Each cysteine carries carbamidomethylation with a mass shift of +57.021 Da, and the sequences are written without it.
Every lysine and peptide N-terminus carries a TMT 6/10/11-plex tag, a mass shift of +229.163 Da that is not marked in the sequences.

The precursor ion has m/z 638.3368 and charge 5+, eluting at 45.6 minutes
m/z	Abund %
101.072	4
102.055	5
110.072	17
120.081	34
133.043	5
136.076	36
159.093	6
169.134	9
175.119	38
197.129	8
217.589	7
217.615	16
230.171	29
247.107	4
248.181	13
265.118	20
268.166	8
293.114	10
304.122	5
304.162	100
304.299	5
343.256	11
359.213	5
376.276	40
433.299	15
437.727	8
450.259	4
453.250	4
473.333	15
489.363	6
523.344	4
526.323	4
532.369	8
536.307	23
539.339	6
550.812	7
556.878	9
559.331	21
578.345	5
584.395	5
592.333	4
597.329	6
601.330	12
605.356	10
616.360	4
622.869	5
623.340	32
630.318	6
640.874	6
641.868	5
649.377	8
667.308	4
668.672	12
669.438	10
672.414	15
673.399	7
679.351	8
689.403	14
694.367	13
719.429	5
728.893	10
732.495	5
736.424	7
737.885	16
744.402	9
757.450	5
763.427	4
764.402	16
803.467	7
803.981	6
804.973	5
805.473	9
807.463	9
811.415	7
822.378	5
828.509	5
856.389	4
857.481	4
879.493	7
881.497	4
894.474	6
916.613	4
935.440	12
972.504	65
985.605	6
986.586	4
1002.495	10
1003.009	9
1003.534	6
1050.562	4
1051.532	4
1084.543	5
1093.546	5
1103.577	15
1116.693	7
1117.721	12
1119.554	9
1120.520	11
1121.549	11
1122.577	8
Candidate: TVEIPGCPHHVAPYFSYPVALSCK
Chance of being right: 0.90
Not ruled out: none close
Modified residues: only the fixed ones | Backbone bonds with an ion: 9 of 23 | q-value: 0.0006 | From protein: Thyrotropin subunit beta (Tshb, P04652) | Species: Rattus norvegicus | Observed mass: 3186.648 Da | Order not shown by the fragments: T1-E3, P5-H10, V11-A12, P13-V19
Fragment assignments: imm E 102.06, imm H 110.07, imm F 120.08, imm C(cam) 133.04, imm Y 136.08, tag ion 230.17, internal IPG 268.17, y1 376.28, y2 536.31, b3 559.33, y3 623.34, b4 672.41, b10++ 679.35, y4 736.42, b12++ 764.40, y5 807.46

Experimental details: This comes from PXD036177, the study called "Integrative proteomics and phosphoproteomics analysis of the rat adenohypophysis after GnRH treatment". Sample origin: Rattus norvegicus. The sample: material: adenohypophysis; multiplexed conditions: negative control and GnRH (gonadorelin) treated. The enzyme used for digestion was trypsin. Spectra from Q Exactive HF, fragmentation method HCD.